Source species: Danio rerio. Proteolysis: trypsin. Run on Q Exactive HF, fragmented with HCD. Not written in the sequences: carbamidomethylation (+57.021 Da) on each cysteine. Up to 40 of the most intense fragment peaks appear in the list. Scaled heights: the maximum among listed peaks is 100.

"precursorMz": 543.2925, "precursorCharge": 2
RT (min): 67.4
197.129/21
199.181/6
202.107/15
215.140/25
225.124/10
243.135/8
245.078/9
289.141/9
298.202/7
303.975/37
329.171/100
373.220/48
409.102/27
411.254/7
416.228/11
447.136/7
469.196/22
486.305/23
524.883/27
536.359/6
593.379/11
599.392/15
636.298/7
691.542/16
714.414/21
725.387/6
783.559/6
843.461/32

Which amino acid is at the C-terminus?
Arginine, written R.

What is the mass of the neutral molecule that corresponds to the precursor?
The value is 1084.570 Da, the product of (m/z − 1.00728) and 2.

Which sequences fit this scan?
ELEDLLPTR (90%)

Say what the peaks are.
373.220	y3
486.305	y4
599.392	y5
714.414	y6
843.461	y7
243.135	b2
225.124	b2-18
469.196	b4-18
215.140	a2

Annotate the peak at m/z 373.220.
m/z 373.220 is assigned as y3, that is, the last 3 residues (PTR), charge 1+.

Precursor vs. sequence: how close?
-5.5 ppm, based on a calculated m/z of 543.2955.

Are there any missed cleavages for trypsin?
No, none.